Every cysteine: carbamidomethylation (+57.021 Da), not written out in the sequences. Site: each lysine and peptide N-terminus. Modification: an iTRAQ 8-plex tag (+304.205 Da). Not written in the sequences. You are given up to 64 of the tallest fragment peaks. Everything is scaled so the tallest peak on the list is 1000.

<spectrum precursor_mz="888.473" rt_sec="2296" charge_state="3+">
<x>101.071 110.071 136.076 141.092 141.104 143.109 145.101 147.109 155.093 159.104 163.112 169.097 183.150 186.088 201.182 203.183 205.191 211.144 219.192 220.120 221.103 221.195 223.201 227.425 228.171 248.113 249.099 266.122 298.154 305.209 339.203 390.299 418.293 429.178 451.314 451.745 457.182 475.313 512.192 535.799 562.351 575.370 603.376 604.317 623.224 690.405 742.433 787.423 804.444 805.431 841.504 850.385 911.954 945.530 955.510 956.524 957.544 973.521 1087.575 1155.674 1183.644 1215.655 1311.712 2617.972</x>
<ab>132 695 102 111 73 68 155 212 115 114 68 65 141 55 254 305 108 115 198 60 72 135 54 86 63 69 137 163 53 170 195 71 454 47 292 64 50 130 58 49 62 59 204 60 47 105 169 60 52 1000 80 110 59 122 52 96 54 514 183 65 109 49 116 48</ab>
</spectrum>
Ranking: {"LGQSDPAPLQHQMDVYQK": 0.99}
Mods: only the fixed ones | Molecular formula: C103[13C]14H187N31[15N]2O35S | Calculated mass: 2662.3998 Da | Bond coverage: 14 of 17 | Source protein: Transketolase (TKT, A0A8C2SJN3) | Protein's organism: Capra hircus | Stretches of unproven order: P6-A7, P8-L9, Y16-Q17
Fragment matches:
805.43  b_5
110.07  immonium H
973.52  b_7
418.29  b_1
451.31  y_1
603.38  b_3
339.20  int. PLQ
1087.58  y_6
305.21  cleaved tag
742.43  y_3
266.12  int. QH
183.15  int. PL-28
101.07  immonium Q
475.31  b_2
945.53  a_7
1311.71  b_10
211.14  int. PL
1183.64  b_9
690.41  b_4
136.08  immonium Y
956.52  y_5
841.50  y_4
390.30  a_1
169.10  int. PA
562.35  y_2-17
604.32  int. PLQHQ
787.42  b_5-18
911.95  b_14^2
575.37  a_3
512.19  int. HQMD
186.09  int. GQ
955.51  b_7-18
1215.66  y_7

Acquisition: Sample: Capra hircus. Conditions of this sample: strain: Anhui white goat; material: ovary; itraq mix: prepubertal and pubertal ovaries. The digesting enzyme was trypsin. Instrument | Q Exactive HF.